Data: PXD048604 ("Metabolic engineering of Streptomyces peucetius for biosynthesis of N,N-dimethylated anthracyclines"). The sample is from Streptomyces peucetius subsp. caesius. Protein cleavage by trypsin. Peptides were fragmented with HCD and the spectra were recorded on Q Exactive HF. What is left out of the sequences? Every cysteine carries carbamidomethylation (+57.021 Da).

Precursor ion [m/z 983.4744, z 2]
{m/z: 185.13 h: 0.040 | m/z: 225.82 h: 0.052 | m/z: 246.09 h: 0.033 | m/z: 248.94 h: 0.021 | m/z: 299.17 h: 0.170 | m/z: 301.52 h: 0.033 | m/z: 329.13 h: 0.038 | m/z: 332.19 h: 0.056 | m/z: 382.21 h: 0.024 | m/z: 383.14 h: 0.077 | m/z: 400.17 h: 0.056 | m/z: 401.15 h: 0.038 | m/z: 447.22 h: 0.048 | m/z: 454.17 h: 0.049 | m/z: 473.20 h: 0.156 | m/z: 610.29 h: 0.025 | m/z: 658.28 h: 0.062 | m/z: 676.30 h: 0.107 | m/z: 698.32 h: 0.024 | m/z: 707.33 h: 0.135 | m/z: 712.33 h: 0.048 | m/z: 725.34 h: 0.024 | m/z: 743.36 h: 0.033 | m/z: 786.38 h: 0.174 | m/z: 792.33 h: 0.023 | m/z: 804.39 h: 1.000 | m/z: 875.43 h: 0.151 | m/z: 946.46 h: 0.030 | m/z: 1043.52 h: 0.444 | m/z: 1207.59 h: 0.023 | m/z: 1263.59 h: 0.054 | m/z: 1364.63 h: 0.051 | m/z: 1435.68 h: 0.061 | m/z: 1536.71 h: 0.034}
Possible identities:
#1 IANMTATGYPAAPPYDGQK - 0.99
Precursor mass error: +2.1 ppm | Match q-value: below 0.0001 | Neutral mass: 1964.934 Da | Order not fixed by the main ion series: I1-A2, G8-Y9, G17-K19
Ion assignments:
* 185.13 = b(2)
* 246.09 = int(NM)
* 299.17 = b(3)
* 332.19 = y(3)
* 447.22 = y(4)
* 473.20 = int(PPYD)
* 610.29 = y(5)
* 658.28 = int(PPYDGQ)
* 707.33 = y(6)
* 786.38 = y(7)-H2O
* 804.39 = y(7)
* 875.43 = y(8)
* 946.46 = y(9)
* 1043.52 = y(10)
* 1263.59 = y(12)
* 1364.63 = y(13)
* 1435.68 = y(14)
* 1536.71 = y(15)